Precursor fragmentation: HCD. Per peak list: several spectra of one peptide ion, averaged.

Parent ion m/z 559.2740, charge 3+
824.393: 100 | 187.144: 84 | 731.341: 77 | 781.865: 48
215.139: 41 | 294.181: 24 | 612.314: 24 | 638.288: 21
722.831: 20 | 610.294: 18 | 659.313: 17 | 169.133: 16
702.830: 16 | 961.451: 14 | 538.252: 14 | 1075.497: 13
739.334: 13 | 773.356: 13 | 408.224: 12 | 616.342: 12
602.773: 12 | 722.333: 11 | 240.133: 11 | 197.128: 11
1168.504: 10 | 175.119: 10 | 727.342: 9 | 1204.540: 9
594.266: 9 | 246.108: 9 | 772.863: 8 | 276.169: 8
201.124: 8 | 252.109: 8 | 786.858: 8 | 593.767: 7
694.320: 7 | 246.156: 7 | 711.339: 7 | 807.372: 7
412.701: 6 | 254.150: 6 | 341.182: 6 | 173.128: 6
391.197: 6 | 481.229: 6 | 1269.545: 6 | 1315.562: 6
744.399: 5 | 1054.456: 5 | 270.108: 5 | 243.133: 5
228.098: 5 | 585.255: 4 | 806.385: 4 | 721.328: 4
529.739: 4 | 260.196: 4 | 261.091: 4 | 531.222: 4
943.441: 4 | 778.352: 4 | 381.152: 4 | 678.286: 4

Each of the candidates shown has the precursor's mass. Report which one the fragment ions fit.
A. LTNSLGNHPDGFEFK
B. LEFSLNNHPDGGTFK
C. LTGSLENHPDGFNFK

(C)

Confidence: 0.99
Peak labels: {"294.181": "y_2 +FK", "408.224": "y_3 +N", "612.314": "y_5 +GF", "727.342": "y_6 +D", "824.393": "y_7 +P", "412.701": "y_7++", "961.451": "y_8 +H", "481.229": "y_8++", "1075.497": "y_9 +N", "538.252": "y_9++", "1204.540": "y_10 +E", "602.773": "y_10++", "659.313": "y_11++ +L", "702.830": "y_12++ +S", "731.341": "y_13++ +G", "781.865": "y_14++ +T", "215.139": "b_2 +LT", "276.169": "y_2-H2O", "391.197": "y_3-NH3", "806.385": "y_7-H2O", "807.372": "y_7-NH3", "943.441": "y_8-H2O", "529.739": "y_9-NH3++", "593.767": "y_10-H2O++", "694.320": "y_12-NH3++", "722.333": "y_13-H2O++", "722.831": "y_13-NH3++", "772.863": "y_14-H2O++", "773.356": "y_14-NH3++", "197.128": "b_2-H2O", "254.150": "b_3-H2O", "341.182": "b_4-H2O", "187.144": "a_2", "173.128": "int(SL-CO)", "201.124": "int(SL)", "228.098": "int(TGS-H2O)", "243.133": "int(LE)", "246.108": "int(TGS)", "252.109": "int(NH)", "270.108": "int(PDG)", "381.152": "int(ENH)", "531.222": "int(PDGFN)", "678.286": "int(PDGFNF)", "594.266": "y_10-H2O++ M+1"}